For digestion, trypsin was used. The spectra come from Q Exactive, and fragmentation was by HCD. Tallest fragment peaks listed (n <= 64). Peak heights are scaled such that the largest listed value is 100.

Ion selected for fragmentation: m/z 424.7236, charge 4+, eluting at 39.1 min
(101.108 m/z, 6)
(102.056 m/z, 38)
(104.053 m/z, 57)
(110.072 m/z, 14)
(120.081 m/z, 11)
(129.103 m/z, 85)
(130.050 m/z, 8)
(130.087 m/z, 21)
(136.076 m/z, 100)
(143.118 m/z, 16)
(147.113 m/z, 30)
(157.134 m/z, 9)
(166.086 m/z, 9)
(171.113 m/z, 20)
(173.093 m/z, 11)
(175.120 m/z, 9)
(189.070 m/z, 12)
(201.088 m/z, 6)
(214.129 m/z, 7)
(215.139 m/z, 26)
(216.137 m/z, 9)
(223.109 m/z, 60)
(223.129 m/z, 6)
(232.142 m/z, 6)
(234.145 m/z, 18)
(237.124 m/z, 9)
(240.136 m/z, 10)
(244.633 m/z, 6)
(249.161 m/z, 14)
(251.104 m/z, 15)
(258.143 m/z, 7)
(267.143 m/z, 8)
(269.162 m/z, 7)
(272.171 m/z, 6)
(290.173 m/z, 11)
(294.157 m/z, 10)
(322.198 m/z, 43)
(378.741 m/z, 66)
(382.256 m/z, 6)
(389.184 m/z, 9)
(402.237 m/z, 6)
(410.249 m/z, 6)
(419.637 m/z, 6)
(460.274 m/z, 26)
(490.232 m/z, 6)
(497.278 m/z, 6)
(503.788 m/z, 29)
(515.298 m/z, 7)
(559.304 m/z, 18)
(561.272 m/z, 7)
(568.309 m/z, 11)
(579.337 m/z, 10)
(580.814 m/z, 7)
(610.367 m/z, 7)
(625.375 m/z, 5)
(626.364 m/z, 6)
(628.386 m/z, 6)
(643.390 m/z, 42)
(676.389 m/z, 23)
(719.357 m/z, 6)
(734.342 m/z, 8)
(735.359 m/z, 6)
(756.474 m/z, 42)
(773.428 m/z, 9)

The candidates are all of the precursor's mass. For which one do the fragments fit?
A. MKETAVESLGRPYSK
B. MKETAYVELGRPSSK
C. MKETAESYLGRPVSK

Answer: C

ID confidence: high
Ion assignments: {"immonium K": 101.108, "immonium E": 102.056, "immonium M": 104.053, "y1-H2O": 129.103, "y1-NH3": 130.087, "immonium Y": 136.076, "int. LG-CO": 143.118, "y1": 147.113, "int. LG": 171.113, "int. TA": 173.093, "int. AE": 201.088, "int. GR": 214.129, "y2-H2O": 216.137, "int. SY-CO": 223.109, "y2": 234.145, "int. KE-H2O": 240.136, "int. SY": 251.104, "int. KE": 258.143, "y6++": 322.198, "y7++": 378.741, "b3": 389.184, "int. GRPV": 410.249, "y8++": 460.274, "b4": 490.232, "y9++": 503.788, "y10-H2O++": 559.304, "b5": 561.272, "y10++": 568.309, "y6-H2O": 625.375, "y6-NH3": 626.364, "y6": 643.390, "y7": 756.474}